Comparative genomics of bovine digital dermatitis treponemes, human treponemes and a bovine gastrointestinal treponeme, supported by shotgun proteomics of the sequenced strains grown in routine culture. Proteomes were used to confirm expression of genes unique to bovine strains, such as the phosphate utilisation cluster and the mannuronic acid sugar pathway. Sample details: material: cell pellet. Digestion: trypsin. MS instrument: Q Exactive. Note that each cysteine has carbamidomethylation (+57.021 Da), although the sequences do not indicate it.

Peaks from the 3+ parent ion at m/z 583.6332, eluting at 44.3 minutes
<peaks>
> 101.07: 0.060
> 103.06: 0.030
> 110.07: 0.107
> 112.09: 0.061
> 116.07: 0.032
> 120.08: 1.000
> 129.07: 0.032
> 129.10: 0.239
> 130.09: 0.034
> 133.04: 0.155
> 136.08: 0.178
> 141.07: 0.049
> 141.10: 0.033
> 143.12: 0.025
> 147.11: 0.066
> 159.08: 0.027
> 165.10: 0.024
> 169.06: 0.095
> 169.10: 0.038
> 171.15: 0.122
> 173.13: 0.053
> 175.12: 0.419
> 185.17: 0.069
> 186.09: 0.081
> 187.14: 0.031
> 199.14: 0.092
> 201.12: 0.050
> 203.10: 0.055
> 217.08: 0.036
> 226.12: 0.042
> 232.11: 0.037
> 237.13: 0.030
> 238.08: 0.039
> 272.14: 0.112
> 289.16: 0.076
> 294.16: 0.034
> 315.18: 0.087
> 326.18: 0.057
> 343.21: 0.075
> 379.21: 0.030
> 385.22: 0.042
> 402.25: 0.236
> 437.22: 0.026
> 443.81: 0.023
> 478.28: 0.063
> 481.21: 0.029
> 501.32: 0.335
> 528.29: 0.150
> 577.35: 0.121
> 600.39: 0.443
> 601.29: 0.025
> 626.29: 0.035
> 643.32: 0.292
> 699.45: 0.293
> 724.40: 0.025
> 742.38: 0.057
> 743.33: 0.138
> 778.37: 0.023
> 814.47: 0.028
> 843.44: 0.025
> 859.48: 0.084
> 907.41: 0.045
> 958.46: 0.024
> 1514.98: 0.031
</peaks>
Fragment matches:
101.07 → Imm-Q
112.09 → Imm-R-NH3
120.08 → Imm-F
133.04 → Imm-C(cam)
169.06 → b(2)-NH3
171.15 → VV-CO internal
175.12 → y(1)
186.09 → b(2)
199.14 → VV internal
272.14 → y(2)-NH3
289.16 → y(2)
385.22 → y(3)-NH3
402.25 → y(3)
501.32 → y(4)
600.39 → y(5)
699.45 → y(6)
743.33 → b(7)
859.48 → y(7)
What it could be:
- GQDKAENFCVVVLNR, probability 99%
Modified residues: only the fixed ones; Calculated monoisotopic mass: 1747.8676 Da; Intensity explained: 59%; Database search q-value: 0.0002